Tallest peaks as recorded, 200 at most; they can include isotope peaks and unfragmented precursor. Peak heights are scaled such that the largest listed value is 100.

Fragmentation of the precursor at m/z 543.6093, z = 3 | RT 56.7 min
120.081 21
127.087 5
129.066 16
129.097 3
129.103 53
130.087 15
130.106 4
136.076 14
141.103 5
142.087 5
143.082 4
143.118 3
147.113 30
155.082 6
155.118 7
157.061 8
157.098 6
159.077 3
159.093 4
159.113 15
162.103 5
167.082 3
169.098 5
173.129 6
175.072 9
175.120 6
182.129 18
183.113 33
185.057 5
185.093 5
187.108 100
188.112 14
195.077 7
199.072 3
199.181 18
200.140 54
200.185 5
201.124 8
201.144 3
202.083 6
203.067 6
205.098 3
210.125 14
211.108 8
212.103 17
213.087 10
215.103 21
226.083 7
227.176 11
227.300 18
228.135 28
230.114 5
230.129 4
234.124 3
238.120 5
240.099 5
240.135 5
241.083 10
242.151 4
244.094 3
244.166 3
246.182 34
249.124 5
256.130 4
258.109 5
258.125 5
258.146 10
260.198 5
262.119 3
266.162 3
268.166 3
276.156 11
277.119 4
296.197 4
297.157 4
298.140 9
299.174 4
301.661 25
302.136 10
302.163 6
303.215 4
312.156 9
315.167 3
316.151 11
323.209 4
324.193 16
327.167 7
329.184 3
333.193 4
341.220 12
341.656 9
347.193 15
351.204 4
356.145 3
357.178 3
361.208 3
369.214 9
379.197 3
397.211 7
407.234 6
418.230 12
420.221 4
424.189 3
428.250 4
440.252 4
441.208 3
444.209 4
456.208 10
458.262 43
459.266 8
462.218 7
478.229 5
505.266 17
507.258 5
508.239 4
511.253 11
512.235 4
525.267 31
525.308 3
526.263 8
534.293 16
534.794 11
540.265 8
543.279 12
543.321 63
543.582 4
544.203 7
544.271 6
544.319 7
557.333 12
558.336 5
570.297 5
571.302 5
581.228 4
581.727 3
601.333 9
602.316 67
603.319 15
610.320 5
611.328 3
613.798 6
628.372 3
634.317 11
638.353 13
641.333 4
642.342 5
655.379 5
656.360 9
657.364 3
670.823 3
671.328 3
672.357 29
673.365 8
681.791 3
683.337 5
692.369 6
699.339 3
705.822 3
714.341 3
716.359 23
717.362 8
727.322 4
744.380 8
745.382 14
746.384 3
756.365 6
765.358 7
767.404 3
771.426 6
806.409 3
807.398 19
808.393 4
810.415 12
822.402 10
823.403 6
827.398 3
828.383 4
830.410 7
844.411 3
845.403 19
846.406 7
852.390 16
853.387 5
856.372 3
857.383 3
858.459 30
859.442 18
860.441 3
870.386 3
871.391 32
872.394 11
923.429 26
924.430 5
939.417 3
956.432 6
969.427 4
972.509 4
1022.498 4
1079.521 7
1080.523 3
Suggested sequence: QVLSDLQENPSAAQ(deam)K [99%]
Calculated mass: 1627.8053 Da
Backbone bonds with an ion: 12 of 14
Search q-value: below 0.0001
Neutral mass: 1627.806 Da
Fragment matches:
y(1)-H2O	129.103
y(1)-NH3	130.087
y(1)-H2O 13C	130.106
y(1)	147.113
a(2)	200.140
a(2) 13C	201.144
b(2)-H2O	210.125
b(2)-NH3	211.108
internal-SAA-H2O	212.103
b(2)	228.135
internal-SAA	230.114
internal-PSA-H2O	238.120
internal-PSA	256.130
y(2)-H2O	258.146
y(2)	276.156
internal-LSD-H2O	298.140
y(6)++	301.661
y(6)++ 13C	302.163
internal-LSD	316.151
b(3)-H2O	323.209
b(3)-NH3	324.193
internal-PSAA	327.167
y(3)-H2O	329.184
b(3)	341.220
y(3)	347.193
internal-DLQ	357.178
y(4)	418.230
b(4)	428.250
internal-SDLQ	444.209
internal-PSAAQ(deam)	456.208
y(9)-H2O++	478.229
y(5)	505.266
b(5)-H2O	525.267
y(6)	602.316
y(6) 13C	603.319
a(6)	628.372
b(6)-H2O	638.353
b(6)	656.360
b(6) 13C	657.364
y(7)-NH3	699.339
y(7)	716.359
y(7) 13C	717.362
y(8)-H2O	827.398
y(8)-NH3	828.383
y(8)	845.403
y(8) 13C	846.406
y(9)-NH3	956.432

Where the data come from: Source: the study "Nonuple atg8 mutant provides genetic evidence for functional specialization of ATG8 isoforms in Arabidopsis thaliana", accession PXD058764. Organism(s): Arabidopsis thaliana. Enzyme used for proteolysis: trypsin. Precursors were fragmented using HCD; instrument: Orbitrap Exploris 480.